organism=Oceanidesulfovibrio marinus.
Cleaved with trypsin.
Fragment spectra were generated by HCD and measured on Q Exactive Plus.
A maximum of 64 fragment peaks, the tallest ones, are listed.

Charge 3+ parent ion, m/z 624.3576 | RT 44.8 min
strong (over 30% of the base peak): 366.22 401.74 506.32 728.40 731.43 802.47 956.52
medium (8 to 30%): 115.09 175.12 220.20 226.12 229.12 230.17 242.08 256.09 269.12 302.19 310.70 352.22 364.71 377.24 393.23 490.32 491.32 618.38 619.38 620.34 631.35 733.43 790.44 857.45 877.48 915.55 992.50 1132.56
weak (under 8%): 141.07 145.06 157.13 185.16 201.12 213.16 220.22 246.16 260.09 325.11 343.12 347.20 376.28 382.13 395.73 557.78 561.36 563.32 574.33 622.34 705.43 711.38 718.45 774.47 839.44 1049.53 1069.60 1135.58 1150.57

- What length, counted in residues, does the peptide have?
  15 residues long.

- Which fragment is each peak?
  y(7) 728.40; b(5) 802.47; b(2) 506.32; b(4) 731.43; y(9) 956.52; y(8) 857.45; y(7)++ 364.71; int PQ 226.12; whole tag 230.17; b(6) 915.55; y(1) 175.12; b(1) 393.23; y(6) 631.35; int VE 229.12; int PGN 269.12; int IV-CO 185.16; int VE-CO 201.12; y(8)-H2O 839.44; y(3) 347.20; int IV 213.16; a(5) 774.47; y(7)-NH3 711.38; y(2) 246.16; y(10) 1069.60; y(5) 574.33

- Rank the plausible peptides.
  [TMT6plex]-YLPQAIVEPGNLTAR
Confidence in the match: 99%
Apparently also in the isolation window: [TMT6plex]-FWGLGSDGTVGANK[TMT6plex]/3 at m/z 623.01, with y(1) 376.28; y(2) 490.32; y(3) 561.36; b(2) 563.32; y(4) 618.38; b(3) 620.34; b(4) 733.43; b(5) 790.44; b(6) 877.48; b(7) 992.50; b(8) 1049.53; b(9) 1150.57